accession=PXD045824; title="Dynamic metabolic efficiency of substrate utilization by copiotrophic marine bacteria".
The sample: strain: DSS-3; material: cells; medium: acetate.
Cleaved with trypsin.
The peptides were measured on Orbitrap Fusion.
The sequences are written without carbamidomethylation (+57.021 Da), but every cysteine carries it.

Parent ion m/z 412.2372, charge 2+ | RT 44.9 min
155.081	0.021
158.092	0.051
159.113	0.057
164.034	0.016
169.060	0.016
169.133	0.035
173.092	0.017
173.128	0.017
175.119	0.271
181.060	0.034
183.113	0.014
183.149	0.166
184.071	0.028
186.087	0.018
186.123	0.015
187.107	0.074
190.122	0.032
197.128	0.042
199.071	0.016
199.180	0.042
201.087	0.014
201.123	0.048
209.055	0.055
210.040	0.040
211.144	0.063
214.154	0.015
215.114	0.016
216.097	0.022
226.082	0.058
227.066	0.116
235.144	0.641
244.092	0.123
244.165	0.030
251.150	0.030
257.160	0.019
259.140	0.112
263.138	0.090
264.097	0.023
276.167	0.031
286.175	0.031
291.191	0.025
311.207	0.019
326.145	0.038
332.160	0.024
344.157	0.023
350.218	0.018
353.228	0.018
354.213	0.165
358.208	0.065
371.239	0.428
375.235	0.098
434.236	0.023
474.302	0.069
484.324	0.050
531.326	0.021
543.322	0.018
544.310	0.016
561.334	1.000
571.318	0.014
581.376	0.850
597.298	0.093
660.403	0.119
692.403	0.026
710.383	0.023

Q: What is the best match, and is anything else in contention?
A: YVSVVTR [high]

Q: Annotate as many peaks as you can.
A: 158.092 is y1-NH3, 159.113 is int VS-CO, 173.128 is int VT-CO, 175.119 is y1, 183.113 is int VT-H2O, 187.107 is int VS, 201.123 is int VT, 235.144 is a2, 259.140 is y2-NH3, 263.138 is b2, 276.167 is y2, 286.175 is int VSV, 332.160 is b3-H2O, 358.208 is y3-NH3, 375.235 is y3, 474.302 is y4, 543.322 is y5-H2O, 544.310 is y5-NH3, 561.334 is y5, 660.403 is y6

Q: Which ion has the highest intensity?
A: The signal at m/z 561.334 corresponds to y5, namely the last 5 residues (SVVTR), charge 1+.

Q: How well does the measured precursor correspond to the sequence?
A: Taking 412.2373 as the calculated m/z, the error equals -0.1 ppm.